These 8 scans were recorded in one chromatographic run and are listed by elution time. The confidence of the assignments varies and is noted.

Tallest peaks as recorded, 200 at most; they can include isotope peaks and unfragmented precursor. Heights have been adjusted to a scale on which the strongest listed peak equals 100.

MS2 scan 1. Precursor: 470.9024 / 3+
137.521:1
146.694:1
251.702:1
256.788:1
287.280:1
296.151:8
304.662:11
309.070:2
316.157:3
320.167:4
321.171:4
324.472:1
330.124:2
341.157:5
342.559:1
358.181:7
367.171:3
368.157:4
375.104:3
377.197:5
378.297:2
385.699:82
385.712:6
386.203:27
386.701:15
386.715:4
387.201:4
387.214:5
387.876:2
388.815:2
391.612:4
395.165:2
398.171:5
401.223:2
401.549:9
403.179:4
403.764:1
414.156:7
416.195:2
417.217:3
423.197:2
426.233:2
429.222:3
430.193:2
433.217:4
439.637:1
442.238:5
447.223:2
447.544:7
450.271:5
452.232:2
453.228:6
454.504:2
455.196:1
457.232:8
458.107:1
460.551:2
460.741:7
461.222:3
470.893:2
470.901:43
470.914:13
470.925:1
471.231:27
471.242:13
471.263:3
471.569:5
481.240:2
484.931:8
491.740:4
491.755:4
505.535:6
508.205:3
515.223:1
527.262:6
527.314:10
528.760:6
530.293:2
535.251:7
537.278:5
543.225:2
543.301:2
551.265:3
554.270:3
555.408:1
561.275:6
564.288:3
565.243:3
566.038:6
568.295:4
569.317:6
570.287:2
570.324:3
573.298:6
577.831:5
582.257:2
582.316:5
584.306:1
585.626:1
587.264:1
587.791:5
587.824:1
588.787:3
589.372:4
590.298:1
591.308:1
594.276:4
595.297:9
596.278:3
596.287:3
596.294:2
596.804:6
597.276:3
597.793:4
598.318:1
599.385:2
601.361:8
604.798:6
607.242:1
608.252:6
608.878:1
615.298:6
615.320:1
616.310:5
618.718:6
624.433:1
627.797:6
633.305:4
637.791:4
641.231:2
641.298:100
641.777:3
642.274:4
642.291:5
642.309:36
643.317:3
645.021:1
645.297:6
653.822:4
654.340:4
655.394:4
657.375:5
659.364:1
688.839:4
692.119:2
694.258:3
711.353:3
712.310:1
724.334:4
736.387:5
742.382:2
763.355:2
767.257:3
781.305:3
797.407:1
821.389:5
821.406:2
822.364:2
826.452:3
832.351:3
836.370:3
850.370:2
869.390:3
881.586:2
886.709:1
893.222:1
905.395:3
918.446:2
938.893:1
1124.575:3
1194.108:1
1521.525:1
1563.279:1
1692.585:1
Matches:
1. SNRAPDYRFER (confidence 0.80)
2. something unlisted (confidence 0.20)
Marked peaks:
* 341.157 = b3-NH3
* 358.181 = b3
* 385.699 = y5++
* 386.203 = y5++ isotope
* 386.701 = y5++ 2nd isotope
* 387.201 = y5++ 3rd isotope
* 401.223 = a4
* 429.222 = b4
* 433.217 = y3-H2O
* 470.901 = precursor+++
* 471.231 = precursor+++ isotope
* 471.569 = precursor+++ 2nd isotope
* 491.740 = y7++
* 527.262 = y8++
* 554.270 = b9++
* 590.298 = y4-NH3
* 596.278 = internal-YRFE
* 596.804 = y9-NH3++
* 641.298 = b6
* 653.822 = y10-NH3++

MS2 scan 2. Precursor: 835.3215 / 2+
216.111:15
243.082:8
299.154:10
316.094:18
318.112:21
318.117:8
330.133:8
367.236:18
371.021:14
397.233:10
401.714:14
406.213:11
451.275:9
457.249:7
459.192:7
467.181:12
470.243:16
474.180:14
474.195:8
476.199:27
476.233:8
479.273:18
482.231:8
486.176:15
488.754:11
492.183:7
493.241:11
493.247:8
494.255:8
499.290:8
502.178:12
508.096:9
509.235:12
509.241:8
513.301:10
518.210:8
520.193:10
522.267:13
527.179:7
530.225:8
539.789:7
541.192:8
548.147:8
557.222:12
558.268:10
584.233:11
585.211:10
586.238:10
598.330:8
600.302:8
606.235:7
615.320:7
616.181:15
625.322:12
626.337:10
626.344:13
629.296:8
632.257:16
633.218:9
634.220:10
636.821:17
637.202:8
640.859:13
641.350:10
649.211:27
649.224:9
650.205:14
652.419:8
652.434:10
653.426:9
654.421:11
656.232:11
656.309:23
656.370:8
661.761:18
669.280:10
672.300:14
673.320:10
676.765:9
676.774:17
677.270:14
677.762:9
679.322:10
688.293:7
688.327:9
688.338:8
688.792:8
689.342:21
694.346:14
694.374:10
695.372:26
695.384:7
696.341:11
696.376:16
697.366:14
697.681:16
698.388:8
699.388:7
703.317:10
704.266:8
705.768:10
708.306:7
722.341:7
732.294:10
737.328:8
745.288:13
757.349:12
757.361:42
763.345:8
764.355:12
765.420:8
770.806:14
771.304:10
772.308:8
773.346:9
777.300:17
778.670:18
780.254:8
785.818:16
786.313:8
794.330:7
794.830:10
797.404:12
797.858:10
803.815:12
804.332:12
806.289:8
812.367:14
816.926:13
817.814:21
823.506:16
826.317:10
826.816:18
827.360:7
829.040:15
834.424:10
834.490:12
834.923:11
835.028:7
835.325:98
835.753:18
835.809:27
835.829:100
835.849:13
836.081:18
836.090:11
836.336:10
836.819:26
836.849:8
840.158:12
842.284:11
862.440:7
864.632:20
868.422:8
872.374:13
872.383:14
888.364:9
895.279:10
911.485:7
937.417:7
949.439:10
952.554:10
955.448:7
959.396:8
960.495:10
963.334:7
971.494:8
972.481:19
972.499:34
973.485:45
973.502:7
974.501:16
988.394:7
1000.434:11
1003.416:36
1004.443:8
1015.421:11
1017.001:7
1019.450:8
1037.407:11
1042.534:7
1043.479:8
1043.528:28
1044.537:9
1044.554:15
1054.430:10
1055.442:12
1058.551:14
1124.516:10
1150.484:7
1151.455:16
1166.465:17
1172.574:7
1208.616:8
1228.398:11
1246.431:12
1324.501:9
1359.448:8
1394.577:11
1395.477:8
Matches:
1. EM[Oxidation]GWM[Oxidation]MDTYSMQK (confidence 0.60)
2. EMGWM[Oxidation]M[Oxidation]DTYSMQK (confidence 0.25)
3. EMGW[Oxidation]M[Oxidation]MDTYSMQK (confidence 0.15)
The site of the modification is ambiguous.
Marked peaks under the best match:
* 316.094 = b3-H2O
* 406.213 = y3
* 493.241 = y4
* 502.178 = b4-H2O
* 520.193 = b4
* 649.211 = b5-H2O
* 656.309 = y5
* 757.361 = y6
* 770.806 = y12++
* 771.304 = y12++ isotope
* 780.254 = b6-H2O
* 826.317 = precursor-H2O++
* 826.816 = precursor-NH3++
* 835.325 = precursor++
* 835.829 = precursor++ isotope
* 872.383 = y7
* 895.279 = b7-H2O
* 1003.416 = y8
* 1150.484 = y9
* 1246.431 = b10-H2O
* 1395.477 = b11

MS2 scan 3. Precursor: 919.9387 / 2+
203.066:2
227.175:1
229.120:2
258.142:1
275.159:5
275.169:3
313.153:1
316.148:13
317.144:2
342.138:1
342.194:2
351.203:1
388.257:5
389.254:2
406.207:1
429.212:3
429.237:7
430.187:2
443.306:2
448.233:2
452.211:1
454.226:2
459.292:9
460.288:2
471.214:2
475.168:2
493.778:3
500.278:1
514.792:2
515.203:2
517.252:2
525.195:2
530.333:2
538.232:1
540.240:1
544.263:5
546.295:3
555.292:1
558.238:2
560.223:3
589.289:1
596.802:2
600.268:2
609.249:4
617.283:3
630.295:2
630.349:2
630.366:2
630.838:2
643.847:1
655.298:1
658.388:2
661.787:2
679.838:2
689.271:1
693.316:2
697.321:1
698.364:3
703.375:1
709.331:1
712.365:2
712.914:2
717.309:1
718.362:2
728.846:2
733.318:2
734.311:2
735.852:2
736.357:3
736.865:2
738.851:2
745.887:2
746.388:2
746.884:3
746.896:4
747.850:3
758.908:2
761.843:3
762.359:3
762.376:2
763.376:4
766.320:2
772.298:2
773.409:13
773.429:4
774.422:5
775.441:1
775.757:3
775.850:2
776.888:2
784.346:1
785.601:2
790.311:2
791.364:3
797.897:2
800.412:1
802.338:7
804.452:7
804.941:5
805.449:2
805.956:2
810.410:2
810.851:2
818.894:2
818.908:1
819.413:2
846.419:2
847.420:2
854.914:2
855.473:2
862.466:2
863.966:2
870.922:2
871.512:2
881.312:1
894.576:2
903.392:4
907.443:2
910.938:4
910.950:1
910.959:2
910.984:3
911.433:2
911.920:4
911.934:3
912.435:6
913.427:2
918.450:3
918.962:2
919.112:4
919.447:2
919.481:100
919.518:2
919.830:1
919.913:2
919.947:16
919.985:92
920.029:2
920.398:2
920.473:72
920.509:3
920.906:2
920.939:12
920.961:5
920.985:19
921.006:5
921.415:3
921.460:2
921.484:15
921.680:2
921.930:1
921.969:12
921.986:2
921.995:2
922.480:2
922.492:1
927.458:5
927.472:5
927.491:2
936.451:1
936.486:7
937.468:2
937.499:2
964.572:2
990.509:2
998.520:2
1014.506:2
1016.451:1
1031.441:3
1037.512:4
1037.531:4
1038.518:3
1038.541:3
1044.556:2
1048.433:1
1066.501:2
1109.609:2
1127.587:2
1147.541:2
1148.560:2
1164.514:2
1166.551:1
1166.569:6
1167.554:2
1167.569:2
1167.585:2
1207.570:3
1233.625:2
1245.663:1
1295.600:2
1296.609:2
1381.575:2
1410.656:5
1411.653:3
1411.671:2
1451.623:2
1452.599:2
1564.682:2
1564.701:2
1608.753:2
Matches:
1. SDLIDEETYDQAAIQK (confidence 0.99)
Marked peaks:
* 203.066 = b2
* 258.142 = y2-NH3
* 275.169 = y2
* 316.148 = b3
* 388.257 = y3
* 429.237 = b4
* 459.292 = y4
* 475.168 = internal-DEET
* 530.333 = y5
* 544.263 = b5
* 655.298 = b6-H2O
* 658.388 = y6
* 697.321 = y12-NH3++
* 762.359 = y13++
* 773.409 = y7
* 784.346 = b7-H2O
* 802.338 = b7
* 818.908 = y14++
* 819.413 = y14++ isotope
* 903.392 = b8
* 910.938 = precursor-H2O++
* 936.486 = y8
* 1037.531 = y9
* 1038.541 = y9 isotope
* 1048.433 = b9-H2O
* 1148.560 = y10-H2O
* 1166.569 = y10
* 1167.569 = y10 isotope
* 1295.600 = y11
* 1296.609 = y11 isotope
* 1410.656 = y12
* 1411.653 = y12 isotope
* 1411.671 = y12 isotope
* 1451.623 = b13
* 1564.701 = b14

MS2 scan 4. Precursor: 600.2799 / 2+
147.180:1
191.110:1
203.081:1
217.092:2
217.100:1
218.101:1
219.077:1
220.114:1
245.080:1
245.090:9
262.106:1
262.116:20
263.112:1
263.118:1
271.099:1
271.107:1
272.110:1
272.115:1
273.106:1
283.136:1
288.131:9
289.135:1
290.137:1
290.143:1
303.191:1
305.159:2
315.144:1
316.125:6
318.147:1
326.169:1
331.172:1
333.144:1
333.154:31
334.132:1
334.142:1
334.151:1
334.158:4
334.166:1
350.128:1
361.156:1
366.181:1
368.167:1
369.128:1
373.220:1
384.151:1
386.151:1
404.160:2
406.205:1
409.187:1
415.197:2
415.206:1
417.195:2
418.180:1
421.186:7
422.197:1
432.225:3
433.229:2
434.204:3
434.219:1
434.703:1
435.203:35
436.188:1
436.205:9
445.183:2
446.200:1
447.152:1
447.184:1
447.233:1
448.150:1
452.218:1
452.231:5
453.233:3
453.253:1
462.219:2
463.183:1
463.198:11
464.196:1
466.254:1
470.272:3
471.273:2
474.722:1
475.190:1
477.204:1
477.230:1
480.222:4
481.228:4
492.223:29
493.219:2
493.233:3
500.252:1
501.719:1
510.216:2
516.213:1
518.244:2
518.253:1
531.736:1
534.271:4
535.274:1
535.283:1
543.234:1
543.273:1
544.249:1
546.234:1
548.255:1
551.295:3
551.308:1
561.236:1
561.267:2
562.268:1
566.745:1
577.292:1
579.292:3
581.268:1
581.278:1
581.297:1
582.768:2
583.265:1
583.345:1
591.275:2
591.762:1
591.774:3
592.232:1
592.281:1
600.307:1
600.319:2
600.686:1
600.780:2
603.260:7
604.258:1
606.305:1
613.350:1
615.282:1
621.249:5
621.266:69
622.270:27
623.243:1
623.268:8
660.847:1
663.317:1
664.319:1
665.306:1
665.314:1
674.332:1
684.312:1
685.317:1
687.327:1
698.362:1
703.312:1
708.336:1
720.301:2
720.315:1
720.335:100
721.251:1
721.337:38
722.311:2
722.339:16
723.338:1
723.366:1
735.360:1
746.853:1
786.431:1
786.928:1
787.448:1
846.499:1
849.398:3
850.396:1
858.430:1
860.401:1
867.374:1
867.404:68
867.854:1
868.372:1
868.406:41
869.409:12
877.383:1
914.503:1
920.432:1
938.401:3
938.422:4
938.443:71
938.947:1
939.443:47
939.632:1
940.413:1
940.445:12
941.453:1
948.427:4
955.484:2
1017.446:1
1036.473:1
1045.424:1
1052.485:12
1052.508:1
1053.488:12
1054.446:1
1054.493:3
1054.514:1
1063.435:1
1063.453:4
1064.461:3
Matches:
1. FNFQQEQMK (confidence 0.90)
Marked peaks:
* 245.090 = b2-NH3
* 262.116 = b2
* 263.118 = b2 isotope
* 409.187 = b3
* 591.275 = precursor-H2O++
* 591.762 = precursor-NH3++
* 591.774 = precursor-H2O++ isotope
* 592.281 = precursor-H2O++ 2nd isotope
* 663.317 = y5
* 665.306 = b5
* 920.432 = y7-H2O
* 938.443 = y7
* 939.443 = y7 isotope
* 940.445 = y7 2nd isotope
* 941.453 = y7 3rd isotope
* 1052.485 = y8
* 1053.488 = y8 isotope
* 1054.493 = y8 2nd isotope

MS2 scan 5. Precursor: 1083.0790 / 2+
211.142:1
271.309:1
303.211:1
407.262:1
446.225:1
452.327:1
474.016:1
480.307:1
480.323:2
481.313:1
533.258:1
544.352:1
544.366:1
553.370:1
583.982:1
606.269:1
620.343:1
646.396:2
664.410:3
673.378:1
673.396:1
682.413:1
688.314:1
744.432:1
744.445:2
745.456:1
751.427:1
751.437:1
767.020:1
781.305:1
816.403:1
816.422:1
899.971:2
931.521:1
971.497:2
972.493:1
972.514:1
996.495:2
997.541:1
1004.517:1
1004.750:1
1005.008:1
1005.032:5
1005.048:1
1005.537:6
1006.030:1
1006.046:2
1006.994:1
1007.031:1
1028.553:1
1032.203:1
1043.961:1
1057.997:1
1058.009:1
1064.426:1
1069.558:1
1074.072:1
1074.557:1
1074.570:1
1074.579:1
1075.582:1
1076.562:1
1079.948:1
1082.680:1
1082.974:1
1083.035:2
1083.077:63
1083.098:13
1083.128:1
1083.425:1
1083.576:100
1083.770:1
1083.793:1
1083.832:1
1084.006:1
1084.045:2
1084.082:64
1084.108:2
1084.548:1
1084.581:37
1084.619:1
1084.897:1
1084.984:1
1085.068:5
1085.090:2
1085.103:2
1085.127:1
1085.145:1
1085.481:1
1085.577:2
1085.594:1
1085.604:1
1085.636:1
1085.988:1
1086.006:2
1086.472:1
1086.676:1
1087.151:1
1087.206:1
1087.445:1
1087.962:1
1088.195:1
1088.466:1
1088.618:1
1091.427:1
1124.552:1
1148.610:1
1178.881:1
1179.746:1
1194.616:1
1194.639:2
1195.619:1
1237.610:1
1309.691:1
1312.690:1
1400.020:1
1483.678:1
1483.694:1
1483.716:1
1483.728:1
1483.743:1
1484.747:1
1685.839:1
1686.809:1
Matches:
1. GVPLLTTSSDTYSVAEQIRK (confidence 0.99)
Marked peaks:
* 303.211 = y2
* 480.323 = b5
* 544.352 = y4
* 664.410 = b7-H2O
* 673.396 = y5
* 682.413 = b7
* 744.432 = y6
* 751.437 = b8-H2O
* 899.971 = y16++
* 971.497 = b10
* 972.493 = b10 isotope
* 1005.032 = y18++
* 1005.537 = y18++ isotope
* 1006.030 = y18++ 2nd isotope
* 1006.046 = y18++ 2nd isotope
* 1074.072 = precursor-H2O++
* 1074.557 = precursor-NH3++
* 1074.570 = precursor-H2O++ isotope
* 1074.579 = precursor-H2O++ isotope
* 1076.562 = y9-NH3
* 1083.077 = precursor++
* 1194.639 = y10
* 1309.691 = y11
* 1483.743 = y13
* 1484.747 = y13 isotope
* 1685.839 = y15

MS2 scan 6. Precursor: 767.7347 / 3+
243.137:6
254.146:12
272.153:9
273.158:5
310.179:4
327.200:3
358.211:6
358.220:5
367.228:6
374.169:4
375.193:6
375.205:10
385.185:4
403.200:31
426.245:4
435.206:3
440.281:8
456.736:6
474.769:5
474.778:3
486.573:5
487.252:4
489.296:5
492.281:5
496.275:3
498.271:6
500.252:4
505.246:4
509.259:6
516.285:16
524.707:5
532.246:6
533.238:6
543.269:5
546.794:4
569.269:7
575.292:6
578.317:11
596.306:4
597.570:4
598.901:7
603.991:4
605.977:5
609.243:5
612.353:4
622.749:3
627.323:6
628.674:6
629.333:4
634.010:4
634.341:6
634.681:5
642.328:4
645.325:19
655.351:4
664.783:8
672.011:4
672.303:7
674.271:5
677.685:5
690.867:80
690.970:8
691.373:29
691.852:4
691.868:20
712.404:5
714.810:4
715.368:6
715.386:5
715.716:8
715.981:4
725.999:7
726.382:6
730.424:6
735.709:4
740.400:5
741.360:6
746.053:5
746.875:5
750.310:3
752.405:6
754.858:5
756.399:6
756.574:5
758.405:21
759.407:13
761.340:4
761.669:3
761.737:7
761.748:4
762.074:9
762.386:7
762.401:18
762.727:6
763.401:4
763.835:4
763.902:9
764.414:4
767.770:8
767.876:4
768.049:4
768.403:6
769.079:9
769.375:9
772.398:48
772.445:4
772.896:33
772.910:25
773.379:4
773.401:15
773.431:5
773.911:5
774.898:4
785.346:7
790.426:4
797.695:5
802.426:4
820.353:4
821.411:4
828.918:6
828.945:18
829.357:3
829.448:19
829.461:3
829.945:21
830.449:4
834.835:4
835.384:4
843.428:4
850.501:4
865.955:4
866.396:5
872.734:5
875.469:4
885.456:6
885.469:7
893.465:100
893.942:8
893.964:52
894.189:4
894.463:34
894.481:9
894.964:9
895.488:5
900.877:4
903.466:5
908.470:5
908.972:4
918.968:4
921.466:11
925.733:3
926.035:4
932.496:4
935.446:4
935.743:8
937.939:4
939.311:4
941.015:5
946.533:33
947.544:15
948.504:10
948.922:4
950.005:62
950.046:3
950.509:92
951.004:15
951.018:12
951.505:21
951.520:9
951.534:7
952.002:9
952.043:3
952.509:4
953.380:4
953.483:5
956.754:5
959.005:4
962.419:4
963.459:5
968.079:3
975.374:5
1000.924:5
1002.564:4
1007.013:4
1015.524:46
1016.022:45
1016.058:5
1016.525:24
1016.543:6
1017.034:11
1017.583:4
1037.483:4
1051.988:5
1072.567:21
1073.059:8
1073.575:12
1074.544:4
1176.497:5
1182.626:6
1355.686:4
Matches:
1. GTLMIELYPEHAPGTVANFLK (confidence 0.90)
Marked peaks:
* 254.146 = b3-H2O
* 375.205 = a4
* 385.185 = b4-H2O
* 403.200 = b4
* 498.271 = b5-H2O
* 516.285 = b5
* 627.323 = b6-H2O
* 645.325 = b6
* 690.867 = y13++
* 691.373 = y13++ isotope
* 740.400 = b7-H2O
* 758.405 = b7
* 759.407 = b7 isotope
* 761.737 = precursor-H2O+++
* 762.074 = precursor-H2O+++ isotope
* 772.398 = y14++
* 772.896 = y14++ isotope
* 773.401 = y14++ 2nd isotope
* 828.945 = y15++
* 829.448 = y15++ isotope
* 829.945 = y15++ 2nd isotope
* 830.449 = y15++ 3rd isotope
* 893.465 = y16++
* 893.964 = y16++ isotope
* 894.463 = y16++ 2nd isotope
* 894.964 = y16++ 3rd isotope
* 903.466 = b8-H2O
* 921.466 = b8
* 941.015 = y17-H2O++
* 946.533 = y9
* 947.544 = y9 isotope
* 950.005 = y17++
* 950.509 = y17++ isotope
* 951.004 = y17++ 2nd isotope
* 951.018 = y17++ 2nd isotope
* 951.505 = y17++ 3rd isotope
* 951.520 = y17++ 3rd isotope
* 1007.013 = y18-NH3++
* 1015.524 = y18++
* 1016.022 = y18++ isotope
* 1016.525 = y18++ 2nd isotope
* 1017.034 = y18++ 3rd isotope
* 1017.583 = y10
* 1355.686 = b12

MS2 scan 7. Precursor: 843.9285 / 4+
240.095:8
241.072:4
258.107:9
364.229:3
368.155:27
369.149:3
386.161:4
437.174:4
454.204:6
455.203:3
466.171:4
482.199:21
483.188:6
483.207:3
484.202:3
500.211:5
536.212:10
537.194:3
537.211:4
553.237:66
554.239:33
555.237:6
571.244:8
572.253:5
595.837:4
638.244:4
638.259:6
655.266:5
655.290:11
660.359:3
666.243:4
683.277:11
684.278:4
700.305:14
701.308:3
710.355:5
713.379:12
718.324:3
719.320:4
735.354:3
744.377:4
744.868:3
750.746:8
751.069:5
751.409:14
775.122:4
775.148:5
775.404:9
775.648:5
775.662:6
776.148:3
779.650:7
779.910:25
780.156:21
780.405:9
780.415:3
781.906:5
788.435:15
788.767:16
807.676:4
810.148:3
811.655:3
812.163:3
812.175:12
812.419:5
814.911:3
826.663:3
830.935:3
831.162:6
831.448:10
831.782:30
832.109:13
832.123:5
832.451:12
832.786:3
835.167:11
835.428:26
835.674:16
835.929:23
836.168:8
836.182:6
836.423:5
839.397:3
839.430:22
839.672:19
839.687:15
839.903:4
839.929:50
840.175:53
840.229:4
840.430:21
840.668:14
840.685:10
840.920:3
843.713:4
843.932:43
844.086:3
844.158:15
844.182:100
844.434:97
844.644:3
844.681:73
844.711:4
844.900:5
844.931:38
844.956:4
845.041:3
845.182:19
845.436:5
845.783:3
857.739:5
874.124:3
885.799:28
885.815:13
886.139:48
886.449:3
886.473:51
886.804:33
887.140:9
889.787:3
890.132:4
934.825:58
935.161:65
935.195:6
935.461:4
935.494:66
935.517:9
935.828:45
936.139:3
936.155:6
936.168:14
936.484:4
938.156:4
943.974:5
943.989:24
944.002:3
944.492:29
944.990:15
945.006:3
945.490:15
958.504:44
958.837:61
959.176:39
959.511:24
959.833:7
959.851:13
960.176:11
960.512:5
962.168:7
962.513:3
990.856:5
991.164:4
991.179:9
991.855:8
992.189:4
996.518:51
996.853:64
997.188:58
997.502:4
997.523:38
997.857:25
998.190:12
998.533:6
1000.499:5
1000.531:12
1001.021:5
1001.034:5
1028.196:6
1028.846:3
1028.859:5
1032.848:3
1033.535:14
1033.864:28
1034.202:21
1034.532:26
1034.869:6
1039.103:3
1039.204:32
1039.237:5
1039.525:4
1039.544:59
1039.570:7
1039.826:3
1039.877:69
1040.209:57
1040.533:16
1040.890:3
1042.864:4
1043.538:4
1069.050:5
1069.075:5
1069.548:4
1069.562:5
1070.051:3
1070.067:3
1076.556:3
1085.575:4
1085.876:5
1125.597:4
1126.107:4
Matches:
1. EQQNAFYEILHLPNLNEEQRNGFIQSLK (confidence 0.90)
Marked peaks:
* 240.095 = b2-H2O
* 258.107 = b2
* 368.155 = b3-H2O
* 386.161 = b3
* 482.199 = b4-H2O
* 483.188 = b4-NH3
* 483.207 = b4-H2O isotope
* 500.211 = b4
* 553.237 = b5-H2O
* 554.239 = b5-H2O isotope
* 571.244 = b5
* 572.253 = b5 isotope
* 595.837 = y10++
* 660.359 = y11++
* 700.305 = b6-H2O
* 701.308 = b6-H2O isotope
* 718.324 = b6
* 735.354 = b12-NH3++
* 750.746 = y19+++
* 779.650 = y26++++
* 781.906 = y13++
* 788.435 = y20+++
* 788.767 = y20+++ isotope
* 831.448 = y21+++
* 839.430 = precursor-H2O++++
* 839.672 = precursor-NH3++++
* 839.687 = precursor-H2O++++ isotope
* 839.929 = precursor-NH3++++ isotope
* 840.175 = precursor-NH3++++ 2nd isotope
* 840.430 = precursor-NH3++++ 3rd isotope
* 843.932 = precursor++++
* 844.182 = precursor++++ isotope
* 844.434 = precursor++++ 2nd isotope
* 844.681 = precursor++++ 3rd isotope
* 885.799 = y22+++
* 886.139 = y22+++ isotope
* 886.449 = y15-H2O++
* 886.473 = y22+++ 2nd isotope
* 886.804 = y22+++ 3rd isotope
* 934.825 = y23+++
* 935.161 = y23+++ isotope
* 935.494 = y23+++ 2nd isotope
* 935.828 = y23+++ 3rd isotope
* 943.989 = y16++
* 944.492 = y16++ isotope
* 944.990 = y16++ 2nd isotope
* 945.490 = y16++ 3rd isotope
* 958.504 = y24+++
* 958.837 = y24+++ isotope
* 959.176 = y24+++ 2nd isotope
* 959.511 = y24+++ 3rd isotope
* 996.518 = y25+++
* 996.853 = y25+++ isotope
* 997.188 = y25+++ 2nd isotope
* 997.523 = y25+++ 3rd isotope
* 1000.531 = y17++
* 1001.034 = y17++ isotope
* 1039.204 = y26+++
* 1039.544 = y26+++ isotope
* 1039.877 = y26+++ 2nd isotope
* 1040.209 = y26+++ 3rd isotope
* 1069.050 = y18++
* 1069.548 = y18++ isotope
* 1070.051 = y18++ 2nd isotope
* 1125.597 = y19++
* 1126.107 = y19++ isotope

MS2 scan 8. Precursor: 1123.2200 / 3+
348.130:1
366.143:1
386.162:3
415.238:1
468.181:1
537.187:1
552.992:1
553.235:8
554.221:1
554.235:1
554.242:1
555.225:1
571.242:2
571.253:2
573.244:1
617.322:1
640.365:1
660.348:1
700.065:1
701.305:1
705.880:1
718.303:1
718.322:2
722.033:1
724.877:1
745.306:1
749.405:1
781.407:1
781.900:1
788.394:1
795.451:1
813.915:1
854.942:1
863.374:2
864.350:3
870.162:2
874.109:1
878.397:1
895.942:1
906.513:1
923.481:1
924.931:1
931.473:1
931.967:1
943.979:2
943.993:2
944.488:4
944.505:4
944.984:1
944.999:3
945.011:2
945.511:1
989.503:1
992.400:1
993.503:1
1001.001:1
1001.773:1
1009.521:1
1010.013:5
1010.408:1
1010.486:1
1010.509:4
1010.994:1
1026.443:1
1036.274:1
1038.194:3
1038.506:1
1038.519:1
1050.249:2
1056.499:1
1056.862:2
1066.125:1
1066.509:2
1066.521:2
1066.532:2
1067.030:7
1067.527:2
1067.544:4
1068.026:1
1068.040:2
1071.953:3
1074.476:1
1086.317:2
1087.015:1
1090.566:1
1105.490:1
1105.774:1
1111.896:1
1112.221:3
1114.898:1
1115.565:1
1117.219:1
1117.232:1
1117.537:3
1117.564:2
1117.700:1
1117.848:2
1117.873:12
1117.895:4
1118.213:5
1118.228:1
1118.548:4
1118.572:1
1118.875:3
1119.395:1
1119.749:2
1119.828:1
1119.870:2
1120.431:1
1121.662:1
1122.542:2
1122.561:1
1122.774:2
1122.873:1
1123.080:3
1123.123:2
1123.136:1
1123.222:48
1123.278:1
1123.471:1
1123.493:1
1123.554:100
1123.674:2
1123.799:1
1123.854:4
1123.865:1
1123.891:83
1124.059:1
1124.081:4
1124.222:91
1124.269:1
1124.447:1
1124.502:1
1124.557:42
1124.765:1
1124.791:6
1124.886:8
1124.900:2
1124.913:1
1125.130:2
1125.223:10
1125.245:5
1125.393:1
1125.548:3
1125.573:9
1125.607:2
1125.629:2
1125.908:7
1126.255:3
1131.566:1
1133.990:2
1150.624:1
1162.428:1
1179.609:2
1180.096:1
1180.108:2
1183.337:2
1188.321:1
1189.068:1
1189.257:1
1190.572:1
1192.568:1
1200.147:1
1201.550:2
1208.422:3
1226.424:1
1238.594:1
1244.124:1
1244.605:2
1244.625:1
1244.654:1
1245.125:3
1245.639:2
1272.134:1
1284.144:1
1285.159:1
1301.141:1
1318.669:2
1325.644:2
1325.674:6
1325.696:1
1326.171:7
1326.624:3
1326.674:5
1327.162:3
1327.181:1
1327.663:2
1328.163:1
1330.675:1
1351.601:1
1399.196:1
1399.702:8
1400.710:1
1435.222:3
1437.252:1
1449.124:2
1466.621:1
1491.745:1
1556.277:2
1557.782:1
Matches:
1. EQQNAFYEILNMPNLNEEQRNGFIQSLK (confidence 0.90)
Marked peaks:
* 386.162 = b3
* 553.235 = b5-H2O
* 554.221 = b5-NH3
* 554.235 = b5-H2O isotope
* 554.242 = b5-H2O isotope
* 571.242 = b5
* 660.348 = y11++
* 718.322 = b6
* 724.877 = y12++
* 863.374 = b7-H2O
* 864.350 = b7-NH3
* 906.513 = y8
* 943.993 = y16++
* 944.488 = y16++ isotope
* 944.984 = y16++ 2nd isotope
* 992.400 = b8-H2O
* 1001.001 = y17-NH3++
* 1009.521 = y17++
* 1010.408 = b8
* 1066.532 = y18++
* 1105.490 = b9-H2O
* 1117.232 = precursor-H2O+++
* 1117.537 = precursor-NH3+++
* 1117.564 = precursor-H2O+++ isotope
* 1179.609 = y20++
* 1180.108 = y20++ isotope
* 1244.124 = y21++
* 1244.625 = y21++ isotope
* 1245.125 = y21++ 2nd isotope
* 1325.674 = y22++
* 1326.171 = y22++ isotope
* 1326.674 = y22++ 2nd isotope
* 1327.181 = y22++ 3rd isotope
* 1399.196 = y23++
* 1491.745 = y25++

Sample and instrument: The sample originates from Candidatus Lokiarchaeum ossiferum. Enzyme used for proteolysis: trypsin. Instrument | timsTOF HT.